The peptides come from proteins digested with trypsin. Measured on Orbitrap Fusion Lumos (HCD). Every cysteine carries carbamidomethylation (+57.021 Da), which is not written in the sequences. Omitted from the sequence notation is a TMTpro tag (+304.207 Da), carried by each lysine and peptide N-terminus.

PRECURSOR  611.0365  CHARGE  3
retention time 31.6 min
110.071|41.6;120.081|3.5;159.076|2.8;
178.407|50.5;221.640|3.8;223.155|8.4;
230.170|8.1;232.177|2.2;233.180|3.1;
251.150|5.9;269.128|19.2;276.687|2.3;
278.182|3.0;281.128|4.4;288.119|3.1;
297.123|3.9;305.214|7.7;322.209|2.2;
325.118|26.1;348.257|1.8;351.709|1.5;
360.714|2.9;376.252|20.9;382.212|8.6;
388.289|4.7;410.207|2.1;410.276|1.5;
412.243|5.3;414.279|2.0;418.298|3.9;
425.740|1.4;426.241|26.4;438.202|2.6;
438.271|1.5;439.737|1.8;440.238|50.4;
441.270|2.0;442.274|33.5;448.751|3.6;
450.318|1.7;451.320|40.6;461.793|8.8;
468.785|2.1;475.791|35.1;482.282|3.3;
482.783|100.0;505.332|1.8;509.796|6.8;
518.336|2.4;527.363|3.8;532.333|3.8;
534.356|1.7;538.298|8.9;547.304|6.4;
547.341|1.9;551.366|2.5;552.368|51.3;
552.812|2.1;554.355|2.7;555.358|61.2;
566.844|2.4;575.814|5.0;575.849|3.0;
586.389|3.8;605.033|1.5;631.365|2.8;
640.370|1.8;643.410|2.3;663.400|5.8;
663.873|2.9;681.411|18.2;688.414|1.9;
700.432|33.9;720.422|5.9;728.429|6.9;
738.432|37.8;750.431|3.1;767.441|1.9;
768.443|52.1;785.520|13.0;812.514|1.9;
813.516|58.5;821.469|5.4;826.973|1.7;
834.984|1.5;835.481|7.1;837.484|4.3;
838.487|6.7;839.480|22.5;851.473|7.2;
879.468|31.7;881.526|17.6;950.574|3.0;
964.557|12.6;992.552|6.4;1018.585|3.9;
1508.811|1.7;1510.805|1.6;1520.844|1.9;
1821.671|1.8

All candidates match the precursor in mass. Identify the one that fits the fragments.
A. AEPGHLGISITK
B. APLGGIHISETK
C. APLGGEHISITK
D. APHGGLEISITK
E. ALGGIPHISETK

Result: B, APLGGIHISETK.

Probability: 99%
Peak assignments:
y_1 451.320
y_2 552.368
y_2(2+) 276.687
y_3 681.411
y_4 768.443
y_5 881.526
y_5(2+) 441.270
y_6 1018.585
y_6(2+) 509.796
y_11(2+) 728.429
b_1 376.252
b_3 586.389
b_4 643.410
b_5 700.432
b_6 813.516
b_7 950.574
b_7(2+) 475.791
b_8(2+) 532.333
b_9(2+) 575.849
b_10(2+) 640.370
y_2-18 534.356
y_3-18 663.400
y_4-18 750.431
b_9-18(2+) 566.844
b_10-18(2+) 631.365
a_1 348.257
a_6 785.520
prec-18(3+) 605.033
internal PLGGI 438.271
H immonium 110.071
whole tag 305.214